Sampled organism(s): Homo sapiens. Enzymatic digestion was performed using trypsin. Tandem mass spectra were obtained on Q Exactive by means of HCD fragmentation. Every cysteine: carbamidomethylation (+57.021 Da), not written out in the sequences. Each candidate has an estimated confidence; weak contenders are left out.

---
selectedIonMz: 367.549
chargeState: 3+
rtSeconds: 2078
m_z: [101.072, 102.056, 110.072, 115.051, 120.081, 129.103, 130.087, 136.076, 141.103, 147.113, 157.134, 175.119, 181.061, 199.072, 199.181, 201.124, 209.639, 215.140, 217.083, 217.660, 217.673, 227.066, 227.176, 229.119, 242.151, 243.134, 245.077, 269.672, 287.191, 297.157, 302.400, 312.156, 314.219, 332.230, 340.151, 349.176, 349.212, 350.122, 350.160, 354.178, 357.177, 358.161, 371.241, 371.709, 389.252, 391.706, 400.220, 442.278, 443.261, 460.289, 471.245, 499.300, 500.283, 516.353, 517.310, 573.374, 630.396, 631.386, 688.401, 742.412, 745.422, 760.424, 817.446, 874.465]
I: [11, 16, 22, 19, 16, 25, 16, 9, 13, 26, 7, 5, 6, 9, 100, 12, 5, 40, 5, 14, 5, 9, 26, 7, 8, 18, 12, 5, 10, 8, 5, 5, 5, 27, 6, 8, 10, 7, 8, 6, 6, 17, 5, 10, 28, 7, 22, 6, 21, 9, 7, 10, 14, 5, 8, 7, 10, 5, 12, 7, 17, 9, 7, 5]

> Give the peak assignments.
147.113  y1
389.252  y2
517.310  y3
630.396  y4
745.422  y5
874.465  y6
227.176  b2
471.245  b4
129.103  y1-H2O
130.087  y1-NH3
371.241  y2-H2O
499.300  y3-H2O
500.283  y3-NH3
199.181  a2
340.151  int. LED-H2O
357.177  int. DLQ
358.161  int. LED
101.072  immonium Q
102.056  immonium E

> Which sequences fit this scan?
LLEDLQK[GG]K, 0.99

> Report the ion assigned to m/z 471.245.
m/z 471.245 = b4; the first 4 residues (LLED), charge 1+.